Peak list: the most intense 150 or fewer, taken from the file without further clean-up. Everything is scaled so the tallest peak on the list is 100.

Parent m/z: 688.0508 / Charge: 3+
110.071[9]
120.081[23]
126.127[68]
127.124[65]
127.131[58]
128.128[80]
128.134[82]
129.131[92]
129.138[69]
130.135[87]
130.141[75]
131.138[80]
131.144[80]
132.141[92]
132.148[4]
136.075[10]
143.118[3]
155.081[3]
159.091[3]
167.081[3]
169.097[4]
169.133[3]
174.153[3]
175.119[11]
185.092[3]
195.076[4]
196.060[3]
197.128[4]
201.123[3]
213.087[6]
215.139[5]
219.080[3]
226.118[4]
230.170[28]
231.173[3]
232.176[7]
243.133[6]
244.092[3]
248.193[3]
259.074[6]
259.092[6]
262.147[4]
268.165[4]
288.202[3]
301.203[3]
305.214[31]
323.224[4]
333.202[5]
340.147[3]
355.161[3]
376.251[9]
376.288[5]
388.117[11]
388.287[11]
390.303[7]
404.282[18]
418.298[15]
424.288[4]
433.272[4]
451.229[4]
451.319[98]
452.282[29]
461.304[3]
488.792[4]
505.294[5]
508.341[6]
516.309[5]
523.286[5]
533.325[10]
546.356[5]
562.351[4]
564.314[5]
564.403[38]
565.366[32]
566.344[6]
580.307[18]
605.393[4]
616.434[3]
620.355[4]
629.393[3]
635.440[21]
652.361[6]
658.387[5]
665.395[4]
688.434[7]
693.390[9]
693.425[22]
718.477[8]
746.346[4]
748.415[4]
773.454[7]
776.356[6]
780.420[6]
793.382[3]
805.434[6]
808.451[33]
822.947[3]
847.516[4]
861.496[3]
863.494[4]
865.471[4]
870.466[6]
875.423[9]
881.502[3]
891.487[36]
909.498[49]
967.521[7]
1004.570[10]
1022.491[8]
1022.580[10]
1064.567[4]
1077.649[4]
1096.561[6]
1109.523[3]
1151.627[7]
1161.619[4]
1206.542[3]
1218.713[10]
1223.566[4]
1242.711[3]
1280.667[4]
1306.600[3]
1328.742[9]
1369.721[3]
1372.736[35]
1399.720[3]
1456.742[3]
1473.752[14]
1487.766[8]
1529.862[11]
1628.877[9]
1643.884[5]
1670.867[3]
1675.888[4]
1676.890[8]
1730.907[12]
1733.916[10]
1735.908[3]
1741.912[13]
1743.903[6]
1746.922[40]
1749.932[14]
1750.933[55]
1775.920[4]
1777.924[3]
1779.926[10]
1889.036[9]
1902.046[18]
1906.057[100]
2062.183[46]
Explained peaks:
451.319  y(1) +K(tmtpro)
564.403  y(2) +L
635.440  y(3) +A
1369.721  y(9)
452.282  b(1) +(tmtpro)-F
565.366  b(2) +L
693.425  b(3) +Q
808.451  b(4) +D
909.498  b(5) +T
1022.580  b(6) +I
1151.627  b(7) +E
1280.667  b(8) +E
718.477  y(4)-64
847.516  y(5)-64
891.487  b(5)-18
1004.570  b(6)-18
424.288  a(1)
881.502  a(5)
120.081  Imm-F
305.214  intact tag
126.127  reporter
127.124  reporter
127.131  reporter
128.128  reporter
128.134  reporter
129.131  reporter
129.138  reporter
130.135  reporter
130.141  reporter
131.138  reporter
131.144  reporter
132.141  reporter
132.148  reporter
Rank 1: (tmtpro)-FLQDTIEEM(ox)ALK(tmtpro) 99%
Mods: a TMTpro tag on the N-terminus, oxidation on M9 and a TMTpro tag on K12 | Elemental formula: C80[13C]14H154N16[15N]4O28S | Neutral mass: 2061.131 Da

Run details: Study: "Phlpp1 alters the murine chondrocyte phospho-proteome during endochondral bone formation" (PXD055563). The sample originates from Mus musculus. Recorded for this sample: material: chondrocytes; extract: total protein (unenriched); fraction: 04. The protease used was trypsin. The instrument used was Orbitrap Fusion Lumos.